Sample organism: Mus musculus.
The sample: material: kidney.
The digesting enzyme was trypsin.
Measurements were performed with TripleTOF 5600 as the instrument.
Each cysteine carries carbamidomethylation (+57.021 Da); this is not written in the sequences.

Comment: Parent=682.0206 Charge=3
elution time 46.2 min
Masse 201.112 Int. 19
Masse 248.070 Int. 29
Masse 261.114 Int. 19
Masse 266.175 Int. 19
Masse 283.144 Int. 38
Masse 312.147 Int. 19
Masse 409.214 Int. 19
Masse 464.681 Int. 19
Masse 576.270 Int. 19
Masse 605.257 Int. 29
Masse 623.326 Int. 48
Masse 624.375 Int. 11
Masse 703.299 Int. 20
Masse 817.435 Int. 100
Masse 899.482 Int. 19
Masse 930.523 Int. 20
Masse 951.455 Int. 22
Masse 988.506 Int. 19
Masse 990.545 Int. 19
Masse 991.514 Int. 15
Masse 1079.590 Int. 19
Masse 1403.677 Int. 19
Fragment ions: 623.33: y6, 817.44: y8 +PP, 409.21: y8++, 930.52: y9 +L, 624.38: b6, 1403.68: y13-NH3, 283.14: internal PAN
Putative peptide: SLQPVVSCGWLPPPANGHK [uncertain, 60%]
Observed mass: 2043.040 Da